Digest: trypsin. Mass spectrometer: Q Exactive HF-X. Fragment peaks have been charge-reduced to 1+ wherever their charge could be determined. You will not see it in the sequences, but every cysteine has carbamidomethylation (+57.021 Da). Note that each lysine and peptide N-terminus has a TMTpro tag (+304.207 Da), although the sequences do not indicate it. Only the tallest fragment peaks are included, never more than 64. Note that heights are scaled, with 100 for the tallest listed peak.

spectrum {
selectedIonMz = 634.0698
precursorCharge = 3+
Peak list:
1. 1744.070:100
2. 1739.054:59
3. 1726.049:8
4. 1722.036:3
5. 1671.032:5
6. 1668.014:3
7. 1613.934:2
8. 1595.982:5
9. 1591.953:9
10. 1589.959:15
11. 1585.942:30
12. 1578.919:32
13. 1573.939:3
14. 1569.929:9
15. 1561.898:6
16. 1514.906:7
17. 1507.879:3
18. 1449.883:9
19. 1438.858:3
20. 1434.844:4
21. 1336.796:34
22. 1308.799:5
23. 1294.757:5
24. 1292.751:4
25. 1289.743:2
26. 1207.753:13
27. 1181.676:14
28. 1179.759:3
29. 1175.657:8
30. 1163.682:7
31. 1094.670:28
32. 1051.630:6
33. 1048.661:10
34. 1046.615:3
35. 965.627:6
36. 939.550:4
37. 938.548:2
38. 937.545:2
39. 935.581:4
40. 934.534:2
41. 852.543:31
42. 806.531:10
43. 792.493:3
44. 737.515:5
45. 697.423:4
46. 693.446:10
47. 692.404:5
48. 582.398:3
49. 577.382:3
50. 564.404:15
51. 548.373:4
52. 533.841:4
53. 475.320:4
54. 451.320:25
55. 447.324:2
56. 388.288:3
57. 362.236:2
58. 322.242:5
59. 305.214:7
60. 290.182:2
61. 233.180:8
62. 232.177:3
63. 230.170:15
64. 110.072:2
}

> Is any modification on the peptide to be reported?
No modification to report.

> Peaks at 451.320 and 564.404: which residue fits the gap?
Peak-to-peak difference 113.084; matches leucine or isoleucine (L/I), residue mass 113.084.

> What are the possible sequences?
KDLELEIK
Match confidence: very high, 99%
Runners-up: none found

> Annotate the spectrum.
cleaved tag (305.214) | y1 (451.320) | y2 (564.404) | y3 (693.446) | b1 (737.515) | y4 (806.531) | b2 (852.543) | y5 (935.581) | b3 (965.627) | y6 (1048.661) | b4 (1094.670) | y7 (1163.682) | a5 (1179.759) | b5 (1207.753) | a6 (1308.799) | b6 (1336.796) | b7 (1449.883)

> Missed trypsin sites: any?
Count: 1. Location: after K1.